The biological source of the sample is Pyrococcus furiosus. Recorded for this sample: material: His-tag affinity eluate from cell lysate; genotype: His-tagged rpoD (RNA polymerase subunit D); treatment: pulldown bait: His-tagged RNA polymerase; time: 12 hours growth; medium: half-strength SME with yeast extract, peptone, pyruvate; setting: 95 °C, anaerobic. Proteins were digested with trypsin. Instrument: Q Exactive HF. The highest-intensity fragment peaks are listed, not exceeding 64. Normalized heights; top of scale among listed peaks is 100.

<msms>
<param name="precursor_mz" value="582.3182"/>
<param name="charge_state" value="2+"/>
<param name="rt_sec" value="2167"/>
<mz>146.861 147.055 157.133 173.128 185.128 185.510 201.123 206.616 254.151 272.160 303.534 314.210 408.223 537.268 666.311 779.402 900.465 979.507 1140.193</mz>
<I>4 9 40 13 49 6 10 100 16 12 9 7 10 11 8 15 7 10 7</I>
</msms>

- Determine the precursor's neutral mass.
  1162.622 Da. Working: subtract the proton mass 1.00728 from the m/z, then multiply by 2.

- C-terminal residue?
  K = lysine.

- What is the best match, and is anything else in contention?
  1. LASLLEENFK (0.99)

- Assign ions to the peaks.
  185.128	b2+
157.133	a2+
254.151	b3-H2O+
173.128	SL-CO internal
272.160	b3+
537.268	y4+
408.223	y3+
201.123	SL internal
979.507	y8+
666.311	y5+

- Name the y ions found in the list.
  y3, y4, y5 and y8.

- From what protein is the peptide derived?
  Uncharacterized protein (PFDSM3638_02810, A0A5C0XNQ3), residues 108 to 117.

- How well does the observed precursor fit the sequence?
  Computed m/z 582.3190, giving -1.3 ppm error.

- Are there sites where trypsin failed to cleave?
  Missed cleavages: none.